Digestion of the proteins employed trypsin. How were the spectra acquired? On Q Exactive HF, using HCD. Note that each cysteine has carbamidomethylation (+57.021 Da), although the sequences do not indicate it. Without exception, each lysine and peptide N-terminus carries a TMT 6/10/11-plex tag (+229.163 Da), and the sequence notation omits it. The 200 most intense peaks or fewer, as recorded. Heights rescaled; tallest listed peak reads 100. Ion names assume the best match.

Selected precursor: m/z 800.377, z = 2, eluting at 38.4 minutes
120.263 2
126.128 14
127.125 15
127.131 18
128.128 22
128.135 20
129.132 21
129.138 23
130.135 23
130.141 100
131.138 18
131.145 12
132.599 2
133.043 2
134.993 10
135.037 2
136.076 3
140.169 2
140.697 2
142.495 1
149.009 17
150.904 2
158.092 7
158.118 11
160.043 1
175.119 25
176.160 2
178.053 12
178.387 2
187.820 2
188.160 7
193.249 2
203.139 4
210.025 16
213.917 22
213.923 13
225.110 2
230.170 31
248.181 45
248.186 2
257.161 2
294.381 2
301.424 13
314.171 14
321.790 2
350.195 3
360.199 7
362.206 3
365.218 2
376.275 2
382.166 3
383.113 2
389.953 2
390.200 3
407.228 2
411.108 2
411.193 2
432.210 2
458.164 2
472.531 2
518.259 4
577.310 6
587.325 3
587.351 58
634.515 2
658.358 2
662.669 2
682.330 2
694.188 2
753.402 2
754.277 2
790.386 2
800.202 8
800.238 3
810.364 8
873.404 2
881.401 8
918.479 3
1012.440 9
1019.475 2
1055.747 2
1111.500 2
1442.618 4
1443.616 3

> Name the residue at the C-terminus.
Arginine, i.e. R.

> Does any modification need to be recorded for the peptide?
No reportable modification.

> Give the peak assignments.
175.119 y1, 360.199 y3, 790.386 y7, 390.200 b1, 518.259 b2, 810.364 b4, 881.401 b5, 1012.440 b6, 1111.500 b7, 158.092 y1-NH3, 362.206 a1, 133.043 immonium C(cam), 136.076 immonium Y, 230.170 cleaved tag, 126.128 reporter, 127.125 reporter, 127.131 reporter, 128.128 reporter, 128.135 reporter, 129.132 reporter, 129.138 reporter, 130.135 reporter, 130.141 reporter, 131.138 reporter, 131.145 reporter

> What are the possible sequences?
CQYEAMVEANR
ID confidence: confident, 99%